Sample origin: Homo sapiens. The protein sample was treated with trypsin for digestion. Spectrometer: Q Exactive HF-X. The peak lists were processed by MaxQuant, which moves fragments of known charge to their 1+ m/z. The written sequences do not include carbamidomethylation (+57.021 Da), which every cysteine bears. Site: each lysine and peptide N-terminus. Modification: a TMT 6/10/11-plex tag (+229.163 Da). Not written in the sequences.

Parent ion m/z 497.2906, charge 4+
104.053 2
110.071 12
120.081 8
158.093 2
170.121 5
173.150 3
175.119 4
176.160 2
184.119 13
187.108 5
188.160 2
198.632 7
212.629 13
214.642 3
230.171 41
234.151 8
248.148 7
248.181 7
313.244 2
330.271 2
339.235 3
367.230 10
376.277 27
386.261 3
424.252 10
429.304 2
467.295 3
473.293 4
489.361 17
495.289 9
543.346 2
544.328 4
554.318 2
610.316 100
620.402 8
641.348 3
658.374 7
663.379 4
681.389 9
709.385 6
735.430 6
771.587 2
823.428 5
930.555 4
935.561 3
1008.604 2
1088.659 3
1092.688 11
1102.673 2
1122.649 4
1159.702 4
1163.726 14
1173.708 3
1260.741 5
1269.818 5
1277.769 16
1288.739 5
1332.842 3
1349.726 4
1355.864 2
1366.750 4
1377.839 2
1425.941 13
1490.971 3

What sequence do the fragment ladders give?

Neutral precursor mass: 1985.133 Da, from m/z 497.2906 at charge 4+.

The y series is read from the C-terminus and starts from water plus a proton (19.018):
y1 376.277: +357.259 = K(+229.16)
y2 489.361: +113.084 = L/I
y3 620.402: +131.041 = M
y4 735.430: +115.028 = D
y5 1092.688: +357.258 = K(+229.16)
y6 1163.726: +71.038 = A
y7 1277.769: +114.043 = N
Subtract the last y ion from the whole peptide (MH+): 708.37 = an unread stretch

Here is the b series, read from the N-terminus and starting from a proton (1.007):
b1 367.230: +366.223 = H with the terminal +229.16
b2 424.252: +57.022 = G
b3 495.289: +71.037 = A
b4 610.316: +115.027 = D
b5 709.385: +99.069 = V
b6 823.428: +114.043 = N
b ion 1366.750: +543.322 = maybe K(+229.16) + W; order not shown
Delta (MH+ - H2O - last b): 601.38 = an unread stretch

Spectrum assigned to HGADVNAKDMLK (calc. 1985.134 Da). Telling L from I takes more than these masses.

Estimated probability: 99%
Interpreted peaks: 376.277 [y1]; 489.361 [y2]; 620.402 [y3]; 735.430 [y4]; 1092.688 [y5]; 1163.726 [y6]; 1277.769 [y7]; 367.230 [b1]; 184.119 [b1^2]; 424.252 [b2]; 212.629 [b2^2]; 495.289 [b3]; 248.148 [b3^2]; 610.316 [b4]; 709.385 [b5]; 823.428 [b6]; 1366.750 [b9]; 1260.741 [y7-NH3]; 1349.726 [b9-NH3]; 339.235 [a1]; 467.295 [a3]; 681.389 [a5]; 429.304 [int(AK)]; 473.293 [int(KD)]; 543.346 [int(NAK)]; 544.328 [int(AKD)]; 658.374 [int(NAKD)]; 104.053 [M immonium]; 110.071 [H immonium]; 230.171 [intact tag]